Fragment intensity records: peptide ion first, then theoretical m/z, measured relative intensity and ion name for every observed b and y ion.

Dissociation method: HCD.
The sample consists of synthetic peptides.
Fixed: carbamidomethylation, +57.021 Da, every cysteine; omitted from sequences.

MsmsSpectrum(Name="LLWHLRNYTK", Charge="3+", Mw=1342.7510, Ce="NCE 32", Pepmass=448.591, mass=[147.113,227.175,248.160,341.188,397.730,411.224,466.259,525.267,548.806,559.299,599.330,615.841,681.368,794.452,931.511,1117.590], RelativeIntensity=[1646,881,1037,139,600,467,7959,285,41,10000,56,4526,912,2869,1631,75], annotation=["y(1)","b(2)","y(2)","y(5) 2+","y(6) 2+","y(3)","y(7) 2+","y(4)","b(8) 2+","y(8) 2+","b(9) 2+","y(9) 2+","y(5)","y(6)","y(7)","y(8)"])

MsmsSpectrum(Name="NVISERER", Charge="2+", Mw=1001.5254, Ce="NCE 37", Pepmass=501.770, mass=[175.119,214.119,304.162,327.203,338.672,395.214,444.749,460.263,589.305,676.337,699.378,789.421,828.421], RelativeIntensity=[6182,10000,1653,1224,1006,3130,2544,1306,471,4690,1404,4978,1656], annotation=["y(1)","b(2)","y(2)","b(3)","y(5) 2+","y(6) 2+","y(7) 2+","y(3)","y(4)","y(5)","b(6)","y(6)","b(7)"])

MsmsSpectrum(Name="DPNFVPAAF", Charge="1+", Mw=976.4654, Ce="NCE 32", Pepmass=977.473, mass=[166.086,213.087,237.123,308.160,327.130,405.213,474.198,504.282,573.267,670.320,741.357,812.394], RelativeIntensity=[423,1148,936,344,6123,4983,10000,665,3704,71,68,140], annotation=["y(1)","b(2)","y(2)","y(3)","b(3)","y(4)","b(4)","y(5)","b(5)","b(6)","b(7)","b(8)"])

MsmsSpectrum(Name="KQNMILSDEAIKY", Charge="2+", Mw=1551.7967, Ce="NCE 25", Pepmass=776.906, mass=[182.081,257.161,310.176,423.260,494.297,502.244,530.261,565.779,615.328,623.340,686.369,712.858,728.412,825.399,930.471,938.483,1051.567,1059.514,1130.551,1182.608,1243.635,1296.650], RelativeIntensity=[901,678,10000,1159,695,930,828,1327,1800,1683,867,962,2353,1550,1620,2441,1101,1292,4686,939,7370,1795], annotation=["y(1)","b(2)","y(2)","y(3)","y(4)","b(4)","b(9) 2+","b(10) 2+","b(5)","y(5)","b(12) 2+","y(12) 2+","b(6)","y(7)","b(8)","y(8)","y(9)","b(9)","b(10)","y(10)","b(11)","y(11)"])

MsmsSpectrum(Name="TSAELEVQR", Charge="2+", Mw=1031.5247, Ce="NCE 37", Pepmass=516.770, mass=[175.119,189.087,260.124,303.178,389.167,402.246,531.289,644.373,773.415,844.452,931.484], RelativeIntensity=[2744,3318,718,1687,595,4199,6440,9878,6753,10000,2207], annotation=["y(1)","b(2)","b(3)","y(2)","b(4)","y(3)","y(4)","y(5)","y(6)","y(7)","y(8)"])

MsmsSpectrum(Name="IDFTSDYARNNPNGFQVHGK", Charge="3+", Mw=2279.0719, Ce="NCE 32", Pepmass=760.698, mass=[147.113,204.134,229.118,341.193,376.187,440.262,477.234,492.257,568.320,684.350,719.869,772.410,801.400,858.914,886.453,902.430,952.954,983.506,1026.488,1069.495,1084.001,1297.581], RelativeIntensity=[1227,2148,9795,7188,2263,1887,793,1827,626,980,3289,2262,4778,3906,1334,10000,7842,2432,6543,864,6704,1224], annotation=["y(1)","y(2)","b(2)","y(3)","b(3)","y(4)","b(4)","y(9) 2+","y(5)","y(12) 2+","y(13) 2+","y(7)","y(14) 2+","y(15) 2+","y(8)","y(16) 2+","y(17) 2+","y(9)","y(18) 2+","b(9)","y(19) 2+","b(11)"])

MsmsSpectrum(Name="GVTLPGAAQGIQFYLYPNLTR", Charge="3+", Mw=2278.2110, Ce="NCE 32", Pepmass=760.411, mass=[157.097,175.119,258.145,300.677,371.229,382.208,600.346,763.410,876.494,955.002,1039.557,1186.625,1314.684,1484.790], RelativeIntensity=[1980,763,9297,1002,1094,1006,10000,7354,4832,4387,4568,4370,3127,1344], annotation=["b(2)","y(1)","b(3)","y(5) 2+","b(4)","y(6) 2+","y(5)","y(6)","y(7)","y(17) 2+","y(8)","y(9)","y(10)","y(12)"])

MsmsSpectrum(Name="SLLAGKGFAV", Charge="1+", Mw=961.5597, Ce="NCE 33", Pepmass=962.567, mass=[189.123,201.123,314.207,385.245,442.266,521.308,570.361,578.330,627.382,649.367,762.451,774.451,845.488], RelativeIntensity=[425,7959,10000,2793,1846,4409,1281,3838,6113,2423,935,3811,1953], annotation=["y(2)","b(2)","b(3)","b(4)","b(5)","y(5)","b(6)","y(6)","b(7)","y(7)","y(8)","b(8)","b(9)"])

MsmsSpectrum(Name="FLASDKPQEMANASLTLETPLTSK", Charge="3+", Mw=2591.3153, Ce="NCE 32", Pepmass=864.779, mass=[147.113,234.145,261.160,332.197,335.193,508.756,534.256,545.329,574.276,609.795,646.377,662.351,666.816,702.335,745.851,775.420,888.504,989.551,1016.505,1102.635,1147.545,1166.589,1189.667,1218.582,1260.705,1332.625,1374.747,1445.785], RelativeIntensity=[773,1355,6519,1987,2800,883,1146,10000,637,1057,4890,855,1120,2896,486,5381,4412,7852,1571,2269,1543,537,3596,1396,972,713,613,458], annotation=["y(1)","y(2)","b(2)","b(3)","y(3)","b(9) 2+","b(5)","y(5)","b(10) 2+","b(11) 2+","y(6)","b(6)","b(12) 2+","b(13) 2+","b(14) 2+","y(7)","y(8)","y(9)","b(9)","y(10)","b(10)","y(22) 2+","y(11)","b(11)","y(12)","b(12)","y(13)","y(14)"])

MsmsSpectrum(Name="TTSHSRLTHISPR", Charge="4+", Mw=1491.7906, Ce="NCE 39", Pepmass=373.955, mass=[175.119,203.103,272.172,305.177,359.204,401.895,430.906,472.288,490.293,533.809,602.339,609.347,645.855,710.394,823.478], RelativeIntensity=[5801,572,4077,1509,10000,2153,519,8896,630,6504,2391,2288,641,1002,916], annotation=["y(1)","b(2)","y(2)","y(5) 2+","y(3)","y(10) 3+","y(11) 3+","y(4)","y(8) 2+","y(9) 2+","y(10) 2+","y(5)","y(11) 2+","y(6)","y(7)"])

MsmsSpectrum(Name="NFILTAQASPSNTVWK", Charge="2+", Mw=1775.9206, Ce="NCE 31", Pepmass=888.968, mass=[147.113,262.119,333.192,375.203,432.261,488.287,533.308,589.334,647.351,660.372,734.383,831.436,859.467,918.468,989.505,1117.564,1188.601,1289.648,1402.733], RelativeIntensity=[1245,7456,1771,10000,462,1073,623,719,508,404,359,3848,352,3616,3123,1652,2559,3616,2169], annotation=["y(1)","b(2)","y(2)","b(3)","y(3)","b(4)","y(4)","b(5)","y(5)","b(6)","y(6)","y(7)","b(8)","y(8)","y(9)","y(10)","y(11)","y(12)","y(13)"])